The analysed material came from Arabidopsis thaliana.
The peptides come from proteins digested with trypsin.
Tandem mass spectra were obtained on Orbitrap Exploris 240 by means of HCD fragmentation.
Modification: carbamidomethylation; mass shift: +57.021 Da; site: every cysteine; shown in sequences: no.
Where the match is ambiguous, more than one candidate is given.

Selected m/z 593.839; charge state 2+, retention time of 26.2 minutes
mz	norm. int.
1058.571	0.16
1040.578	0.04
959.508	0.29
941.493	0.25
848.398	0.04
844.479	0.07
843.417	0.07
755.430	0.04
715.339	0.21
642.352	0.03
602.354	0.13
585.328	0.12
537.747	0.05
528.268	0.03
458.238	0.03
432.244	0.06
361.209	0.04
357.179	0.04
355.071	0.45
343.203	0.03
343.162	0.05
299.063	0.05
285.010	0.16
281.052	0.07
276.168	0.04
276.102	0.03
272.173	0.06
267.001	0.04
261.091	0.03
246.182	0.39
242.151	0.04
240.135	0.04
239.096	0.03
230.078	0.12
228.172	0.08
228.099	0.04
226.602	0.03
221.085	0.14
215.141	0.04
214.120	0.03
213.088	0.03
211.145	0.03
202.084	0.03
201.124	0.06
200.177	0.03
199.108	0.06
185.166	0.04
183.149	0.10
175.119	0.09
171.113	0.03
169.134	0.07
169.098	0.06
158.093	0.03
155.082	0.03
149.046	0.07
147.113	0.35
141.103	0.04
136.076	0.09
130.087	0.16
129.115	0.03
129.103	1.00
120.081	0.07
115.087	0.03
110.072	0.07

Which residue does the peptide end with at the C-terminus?
It is lysine (K).

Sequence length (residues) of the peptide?
Number of residues: 11.

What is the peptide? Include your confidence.
KVDEIGLADVK
Confidence: 99%

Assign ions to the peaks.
{"147.11": "y1", "246.18": "y2", "361.21": "y3", "432.24": "y4", "602.35": "y6", "844.48": "y8", "959.51": "y9", "1058.57": "y10", "228.17": "b2", "343.20": "b3", "585.33": "b5", "642.35": "b6", "755.43": "b7", "941.49": "b9", "1040.58": "b10", "129.10": "y1-18", "130.09": "y1-17", "211.15": "b2-17", "200.18": "a2", "242.15": "int(GLA)", "357.18": "int(GLAD)"}

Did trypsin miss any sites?
Missed after K1; count 1.

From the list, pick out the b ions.
b2, b3, b5, b6, b7, b9 and b10.

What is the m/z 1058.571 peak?
The peak at m/z 1058.571 is assigned to y10, which represents the last 10 residues (VDEIGLADVK), charge 1+.

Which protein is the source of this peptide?
Protein COFACTOR ASSEMBLY OF COMPLEX C SUBUNIT B CCB2, chloroplastic (CCB2, Q9FJ81), residues 194 to 204 (not unique: other genes encoding it, 2).